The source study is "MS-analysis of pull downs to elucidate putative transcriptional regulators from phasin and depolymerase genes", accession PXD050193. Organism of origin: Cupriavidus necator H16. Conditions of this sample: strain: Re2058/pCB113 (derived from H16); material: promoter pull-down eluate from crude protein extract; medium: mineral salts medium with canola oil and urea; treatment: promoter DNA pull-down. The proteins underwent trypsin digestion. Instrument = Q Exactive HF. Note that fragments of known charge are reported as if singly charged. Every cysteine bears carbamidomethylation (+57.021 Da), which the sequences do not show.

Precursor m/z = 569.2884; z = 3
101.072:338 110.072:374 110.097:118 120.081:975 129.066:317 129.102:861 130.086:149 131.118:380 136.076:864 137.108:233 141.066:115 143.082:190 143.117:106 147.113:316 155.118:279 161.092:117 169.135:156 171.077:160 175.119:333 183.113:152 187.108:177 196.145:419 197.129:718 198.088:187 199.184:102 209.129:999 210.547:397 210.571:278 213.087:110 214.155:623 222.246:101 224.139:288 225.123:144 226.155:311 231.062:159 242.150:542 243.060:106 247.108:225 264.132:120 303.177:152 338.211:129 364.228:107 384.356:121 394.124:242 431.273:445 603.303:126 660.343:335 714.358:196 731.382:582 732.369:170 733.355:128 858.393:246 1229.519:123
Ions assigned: 147.113 y1+ +K; 431.273 y3+ +QR; 660.343 y5+ +ND; 731.382 y6+ +A; 242.150 b2+ +QL; 129.102 y1-H2O+; 130.086 y1-NH3+; 714.358 y6-NH3+; 224.139 b2-H2O+; 225.123 b2-NH3+; 338.211 b3-NH3+; 858.393 b7-H2O+; 101.072 a1+; 214.155 a2+; 394.124 internal YDD; 136.076 Y immonium
Possible sequences:
1. QLLQYDDVANDQRK - 90%
Modifications: none | Calculated monoisotopic mass: 1704.8431 Da | Precursor mass error: +0.2 ppm | Explained intensity: 40% | Bond coverage: 5 of 13 | Protein: Protein translocase subunit SecA (secA, Q0K6N3) | Location: 654-667 | Taxon: Cupriavidus necator | Neutral mass: 1704.843 Da | Order taken from the database: Q1-L2, L3-V8, N10-D11, Q12-R13